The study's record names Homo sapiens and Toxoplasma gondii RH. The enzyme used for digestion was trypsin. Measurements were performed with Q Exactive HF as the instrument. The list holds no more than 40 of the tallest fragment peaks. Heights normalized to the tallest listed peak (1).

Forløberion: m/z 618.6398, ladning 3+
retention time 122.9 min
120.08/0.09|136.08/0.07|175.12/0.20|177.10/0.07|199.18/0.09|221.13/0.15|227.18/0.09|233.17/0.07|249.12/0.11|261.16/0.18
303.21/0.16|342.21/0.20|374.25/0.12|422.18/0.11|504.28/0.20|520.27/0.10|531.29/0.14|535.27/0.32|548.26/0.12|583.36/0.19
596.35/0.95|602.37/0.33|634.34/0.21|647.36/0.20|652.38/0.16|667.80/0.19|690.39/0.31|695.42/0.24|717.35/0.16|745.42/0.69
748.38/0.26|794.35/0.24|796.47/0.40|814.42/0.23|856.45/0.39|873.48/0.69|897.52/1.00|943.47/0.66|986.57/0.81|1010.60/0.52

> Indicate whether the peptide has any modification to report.
Yes. Reportable: carbamidomethylation on C6 and carbamidomethylation on C14.

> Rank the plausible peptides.
1) RLEALC[Carbamidomethyl]AEYNVLSC[Carbamidomethyl]R | 0.99

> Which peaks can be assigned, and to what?
136.08 [imm(Y)], 175.12 [y1], 422.18 [y3], 535.27 [y4], 583.36 [b5], 634.34 [y5], 748.38 [y6], 814.42 [b7], 943.47 [b8]
Another precursor seems to contribute: ILITTVPPNLR, 2+, precursor 618.89. Ions: 227.18 [b2], 596.35 [y5], 695.42 [y6], 897.52 [y8], 1010.60 [y9]